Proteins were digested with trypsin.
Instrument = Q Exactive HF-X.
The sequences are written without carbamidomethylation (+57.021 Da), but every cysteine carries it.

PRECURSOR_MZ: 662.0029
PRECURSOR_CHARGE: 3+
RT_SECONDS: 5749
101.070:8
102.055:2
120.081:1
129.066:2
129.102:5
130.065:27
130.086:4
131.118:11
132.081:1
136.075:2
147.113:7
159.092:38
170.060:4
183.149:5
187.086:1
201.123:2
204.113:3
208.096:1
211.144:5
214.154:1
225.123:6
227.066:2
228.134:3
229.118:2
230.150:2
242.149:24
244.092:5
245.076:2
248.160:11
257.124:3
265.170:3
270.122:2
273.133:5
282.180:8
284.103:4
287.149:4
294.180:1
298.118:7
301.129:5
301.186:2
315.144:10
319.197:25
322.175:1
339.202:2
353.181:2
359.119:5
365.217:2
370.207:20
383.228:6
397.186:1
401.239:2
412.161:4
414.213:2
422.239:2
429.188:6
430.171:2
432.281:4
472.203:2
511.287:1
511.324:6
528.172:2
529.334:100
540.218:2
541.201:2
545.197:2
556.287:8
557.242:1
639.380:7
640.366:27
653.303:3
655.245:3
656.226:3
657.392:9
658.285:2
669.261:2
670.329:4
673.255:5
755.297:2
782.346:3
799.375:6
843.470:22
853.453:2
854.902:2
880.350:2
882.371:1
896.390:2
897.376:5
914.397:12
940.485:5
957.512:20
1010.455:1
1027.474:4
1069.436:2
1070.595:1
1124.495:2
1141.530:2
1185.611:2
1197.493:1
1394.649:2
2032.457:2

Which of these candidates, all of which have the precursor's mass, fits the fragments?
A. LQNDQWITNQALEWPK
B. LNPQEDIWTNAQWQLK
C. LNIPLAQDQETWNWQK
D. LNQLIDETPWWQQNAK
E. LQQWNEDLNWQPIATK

The answer is LQQWNEDLNWQPIATK, option E. How many b and y ions match? 2 for A, 2 for B, 2 for C, 2 for D and 19 for E.

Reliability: confident, 99%
Peak assignments:
529.334,y5
159.092,Imm-W
640.366,y6-NH3
319.197,y3
242.149,b2
843.470,y7
370.207,b3
957.512,y8
914.397,b7
248.160,y2
315.144,int(QW)
657.392,y6
556.287,b4
101.070,Imm-Q
282.180,int(PIA)
147.113,y1
639.380,y6-H2O
383.228,int(PIAT)
799.375,b6
511.324,y5-H2O
225.123,b2-NH3
429.188,int(QWN)
273.133,int(WN-CO)
129.102,y1-H2O
940.485,y8-NH3
897.376,b7-NH3
211.144,int(PI)
183.149,int(PI-CO)
301.129,int(WN)
244.092,int(NE)
359.119,int(NED)
432.281,y4
287.149,int(QW-CO)
412.161,int(WNE-H2O)
130.086,y1-NH3
670.329,b5
1027.474,b8
265.170,y5(2+)
228.134,int(LN)
257.124,int(QQ)
653.303,b5-NH3
782.346,b6-NH3
353.181,b3-NH3
102.055,Imm-E
201.123,int(DL-CO)
472.203,int(NEDL)
545.197,int(WNED)
230.150,y2-H2O
1141.530,b9
422.239,y7(2+)
227.066,int(ED-H2O)
414.213,int(LNW)
1124.495,b9-NH3
339.202,int(QPI)
430.171,int(WNE)
229.118,int(DL)
896.390,b7-H2O
301.186,y3-H2O
245.076,int(ED)
1070.595,y9
1010.455,b8-NH3
557.242,int(QQWN)
214.154,a2